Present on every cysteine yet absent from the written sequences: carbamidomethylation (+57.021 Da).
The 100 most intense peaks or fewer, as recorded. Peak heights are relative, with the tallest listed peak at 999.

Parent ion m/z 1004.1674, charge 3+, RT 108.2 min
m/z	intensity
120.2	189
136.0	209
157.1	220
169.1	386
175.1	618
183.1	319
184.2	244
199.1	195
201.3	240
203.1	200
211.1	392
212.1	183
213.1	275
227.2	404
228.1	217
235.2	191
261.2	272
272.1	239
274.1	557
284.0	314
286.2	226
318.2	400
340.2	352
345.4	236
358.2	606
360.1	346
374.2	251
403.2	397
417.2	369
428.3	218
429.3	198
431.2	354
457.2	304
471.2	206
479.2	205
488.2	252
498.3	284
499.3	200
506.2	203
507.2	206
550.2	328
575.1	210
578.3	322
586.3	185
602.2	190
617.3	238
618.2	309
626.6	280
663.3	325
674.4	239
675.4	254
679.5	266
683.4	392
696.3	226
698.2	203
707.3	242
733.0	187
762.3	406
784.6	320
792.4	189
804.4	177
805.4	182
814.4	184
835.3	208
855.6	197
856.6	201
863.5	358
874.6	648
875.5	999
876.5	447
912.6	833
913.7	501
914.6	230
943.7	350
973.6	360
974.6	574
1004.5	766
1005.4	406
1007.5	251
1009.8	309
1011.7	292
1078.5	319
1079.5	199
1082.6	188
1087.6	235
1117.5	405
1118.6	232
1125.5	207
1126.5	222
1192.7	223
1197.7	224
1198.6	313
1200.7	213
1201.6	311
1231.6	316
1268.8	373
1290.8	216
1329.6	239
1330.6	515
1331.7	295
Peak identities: 120.2 imm. F; 157.1 y1-H2O; 169.1 b2; 175.1 y1; 201.3 y3++; 284.0 b3; 428.3 y8++; 431.2 b4; 498.3 y4; 578.3 b5; 626.6 y5; 683.4 y6; 707.3 b6; 784.6 y7; 855.6 y8; 912.6 y9; 913.7 y9 iso1; 943.7 y18++; 1011.7 y10; 1078.5 b20++; 1082.6 y11; 1125.5 b10; 1197.7 y12; 1268.8 y13; 1290.8 y24++
Ranked matches:
#1 APDFFEGVMMPELFMADAVGATGKPLIR (very strong, 99%)
Formula: C137H212N32O38S3
Calculated mass: 3009.4802 Da
Error: +0.0 ppm
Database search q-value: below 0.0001
Organism: Mycolicibacterium smegmatis
Observed mass: 3009.480 Da

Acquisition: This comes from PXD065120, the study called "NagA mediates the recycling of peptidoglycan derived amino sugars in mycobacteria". In terms of species, the sample is from Mycolicibacterium smegmatis. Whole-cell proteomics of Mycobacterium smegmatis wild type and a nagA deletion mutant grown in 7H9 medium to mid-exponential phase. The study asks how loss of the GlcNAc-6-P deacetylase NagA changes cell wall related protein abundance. The sample: material: whole cells; medium: Middlebrook 7H9; time: mid-exponential phase (OD600 0.8); genotype: nagA deletion mutant. Digestion protease: trypsin. Note that the instrument was Orbitrap Fusion. Fragment m/z values are accurate only to about 0.5.